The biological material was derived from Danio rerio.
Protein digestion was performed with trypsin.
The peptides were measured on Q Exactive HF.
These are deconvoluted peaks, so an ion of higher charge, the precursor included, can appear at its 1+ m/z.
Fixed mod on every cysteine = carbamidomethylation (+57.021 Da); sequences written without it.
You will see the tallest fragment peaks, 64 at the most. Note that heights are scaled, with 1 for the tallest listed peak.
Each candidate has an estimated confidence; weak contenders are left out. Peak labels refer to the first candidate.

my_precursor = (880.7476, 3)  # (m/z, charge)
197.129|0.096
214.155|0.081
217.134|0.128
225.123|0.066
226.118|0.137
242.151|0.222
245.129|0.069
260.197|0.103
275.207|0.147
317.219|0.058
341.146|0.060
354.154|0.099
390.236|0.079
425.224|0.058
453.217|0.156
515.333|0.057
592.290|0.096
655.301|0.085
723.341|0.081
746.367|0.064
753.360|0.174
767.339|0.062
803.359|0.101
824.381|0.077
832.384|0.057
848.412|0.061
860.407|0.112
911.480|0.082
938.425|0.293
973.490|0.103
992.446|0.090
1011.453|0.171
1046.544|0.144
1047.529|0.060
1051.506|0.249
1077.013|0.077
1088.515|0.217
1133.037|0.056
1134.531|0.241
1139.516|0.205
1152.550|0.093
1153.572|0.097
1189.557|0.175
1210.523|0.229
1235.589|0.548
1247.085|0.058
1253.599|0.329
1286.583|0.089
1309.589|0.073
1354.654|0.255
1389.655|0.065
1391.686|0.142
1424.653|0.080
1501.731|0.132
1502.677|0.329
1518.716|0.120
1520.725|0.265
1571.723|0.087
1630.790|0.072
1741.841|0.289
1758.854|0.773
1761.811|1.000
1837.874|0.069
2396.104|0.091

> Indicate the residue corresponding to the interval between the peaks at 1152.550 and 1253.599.
gap=101.049; residue=threonine (T); residue mass=101.048

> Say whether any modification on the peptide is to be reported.
No, nothing to report.

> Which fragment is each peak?
275.21	y2
390.24	y3
592.29	y5
723.34	y6
824.38	y7
938.43	y8
1051.51	y9
1152.55	y10
1253.60	y11
1354.65	y12
1501.73	y13
1837.87	y16
1077.01	y19(2+)
1134.53	y20(2+)
2396.10	y21
1247.09	y22(2+)
245.13	b2
803.36	b7
1011.45	b9
1139.52	b10
1286.58	b11
1235.59	y11-H2O
1189.56	y21-H2O(2+)
1571.72	b14-H2O
217.13	a2
341.15	int PQD

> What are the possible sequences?
FPQDSLDAHQFTTTINTMSDDKK
Confidence: 99%
Also possible: none